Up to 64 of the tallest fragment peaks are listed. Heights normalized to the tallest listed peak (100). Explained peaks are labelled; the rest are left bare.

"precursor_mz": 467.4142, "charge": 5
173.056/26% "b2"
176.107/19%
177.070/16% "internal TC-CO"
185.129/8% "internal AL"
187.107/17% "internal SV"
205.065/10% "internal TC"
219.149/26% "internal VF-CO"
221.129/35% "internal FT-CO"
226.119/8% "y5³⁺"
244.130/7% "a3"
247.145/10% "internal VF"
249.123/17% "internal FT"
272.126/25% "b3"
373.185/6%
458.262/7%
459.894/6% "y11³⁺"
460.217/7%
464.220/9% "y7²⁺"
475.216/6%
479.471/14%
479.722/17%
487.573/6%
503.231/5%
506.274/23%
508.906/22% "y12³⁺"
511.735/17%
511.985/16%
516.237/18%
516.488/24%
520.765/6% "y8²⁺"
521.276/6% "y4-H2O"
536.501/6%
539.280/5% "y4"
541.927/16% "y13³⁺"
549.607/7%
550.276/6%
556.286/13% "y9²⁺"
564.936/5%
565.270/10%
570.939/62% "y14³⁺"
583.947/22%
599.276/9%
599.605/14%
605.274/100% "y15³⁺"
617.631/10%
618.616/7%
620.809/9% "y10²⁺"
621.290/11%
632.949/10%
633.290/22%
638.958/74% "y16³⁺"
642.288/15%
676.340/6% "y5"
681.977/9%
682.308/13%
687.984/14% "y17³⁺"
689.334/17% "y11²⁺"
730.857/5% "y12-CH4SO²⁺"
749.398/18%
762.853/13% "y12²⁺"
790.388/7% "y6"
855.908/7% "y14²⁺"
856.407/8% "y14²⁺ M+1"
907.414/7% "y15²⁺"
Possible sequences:
#1 GDVFTCSVM[Oxidation]HEALHNHYTQK (0.98)
Mods: oxidation on M9 | Monoisotopic mass: 2332.0365 Da | Mass error: -0.8 ppm | Cleavages seen: 15 of 19 | Order taken from the database: G1-D2, Y17-K20

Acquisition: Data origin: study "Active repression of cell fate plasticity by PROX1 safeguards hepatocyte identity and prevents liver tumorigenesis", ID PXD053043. Species sampled: Mus musculus. Proteins were subjected to digestion with trypsin. Spectra from Orbitrap Exploris 480, fragmentation method HCD.